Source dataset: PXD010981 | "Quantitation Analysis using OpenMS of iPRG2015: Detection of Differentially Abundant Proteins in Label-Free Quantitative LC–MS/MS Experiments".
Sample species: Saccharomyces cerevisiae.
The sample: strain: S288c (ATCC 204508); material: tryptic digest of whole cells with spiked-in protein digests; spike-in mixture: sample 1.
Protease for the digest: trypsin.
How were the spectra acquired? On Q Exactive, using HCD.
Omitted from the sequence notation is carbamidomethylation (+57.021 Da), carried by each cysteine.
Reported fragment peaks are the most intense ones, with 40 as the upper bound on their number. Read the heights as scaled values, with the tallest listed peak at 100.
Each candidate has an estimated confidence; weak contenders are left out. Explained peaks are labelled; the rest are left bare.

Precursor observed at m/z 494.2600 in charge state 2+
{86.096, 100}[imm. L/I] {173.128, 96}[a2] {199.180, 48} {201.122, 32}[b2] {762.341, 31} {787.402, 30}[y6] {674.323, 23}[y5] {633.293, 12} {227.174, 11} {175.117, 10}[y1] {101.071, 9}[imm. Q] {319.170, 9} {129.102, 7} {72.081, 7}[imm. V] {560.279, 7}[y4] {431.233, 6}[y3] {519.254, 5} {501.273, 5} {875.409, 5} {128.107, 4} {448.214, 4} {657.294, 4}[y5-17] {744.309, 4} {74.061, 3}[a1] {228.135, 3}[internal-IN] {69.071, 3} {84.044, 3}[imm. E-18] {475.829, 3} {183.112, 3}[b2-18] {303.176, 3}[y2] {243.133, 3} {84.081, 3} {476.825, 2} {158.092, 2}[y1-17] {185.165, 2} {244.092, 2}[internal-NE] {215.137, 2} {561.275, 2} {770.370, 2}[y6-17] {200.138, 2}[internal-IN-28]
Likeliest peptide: TVINEQQR
Chance of being right: 99%
Formula: C40H70N14O15
Theoretical neutral mass: 986.5145 Da
Mass error: -9.2 ppm
Explained intensity: 68%
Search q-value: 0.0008
From protein: Large ribosomal subunit protein uL29A (RPL35A, P0CX84)
Residues: 56-63
Organism: Saccharomyces cerevisiae
Precursor neutral mass: 986.505 Da
Residues whose order the peaks leave open: T1-V2